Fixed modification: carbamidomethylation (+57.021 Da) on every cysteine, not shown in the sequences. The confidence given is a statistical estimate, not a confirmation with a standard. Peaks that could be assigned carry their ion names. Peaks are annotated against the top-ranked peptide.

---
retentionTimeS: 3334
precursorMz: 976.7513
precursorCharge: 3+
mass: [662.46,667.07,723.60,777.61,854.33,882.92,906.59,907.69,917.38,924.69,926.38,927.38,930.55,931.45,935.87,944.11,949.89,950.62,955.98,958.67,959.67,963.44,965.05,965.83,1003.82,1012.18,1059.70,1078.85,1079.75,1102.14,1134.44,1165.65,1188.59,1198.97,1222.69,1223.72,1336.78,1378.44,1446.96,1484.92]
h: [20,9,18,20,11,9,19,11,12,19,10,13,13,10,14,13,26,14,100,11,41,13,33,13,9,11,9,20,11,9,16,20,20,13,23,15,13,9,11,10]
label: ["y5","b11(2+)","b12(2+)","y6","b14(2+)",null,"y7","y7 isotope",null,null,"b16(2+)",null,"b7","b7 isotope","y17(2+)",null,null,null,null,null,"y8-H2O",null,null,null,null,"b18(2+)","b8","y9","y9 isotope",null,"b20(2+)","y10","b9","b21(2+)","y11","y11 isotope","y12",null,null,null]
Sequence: KREEEEEEEGSIM(+15.99)NGSTAEDEEQTR [very high]
Modified residues: oxidation on M13; Molecular formula: C113H182N34O55S; Share of listed intensity explained: 53%; Cleavages seen: 13 of 24; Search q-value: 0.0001; Protein match: Nexilin (NEXN, Q0ZGT2); Position in protein: 554-578; Taxon: Homo sapiens; Precursor neutral mass: 2927.232 Da; Order taken from the database: K1-E7, G10-S11, T17-A18, E22-R25

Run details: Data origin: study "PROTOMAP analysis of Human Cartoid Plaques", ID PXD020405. Biological source: Homo sapiens. Experimental condition: material: carotid atherosclerotic plaque tissue; clinical group: carotid atherosclerosis; method: SDS-PAGE in-gel tryptic digest, label-free LC-MS/MS; fraction: gel band 6. Cleavage enzyme: trypsin. Fragmentation: CID. Low-resolution MS/MS; allow 0.5 m/z on fragment masses.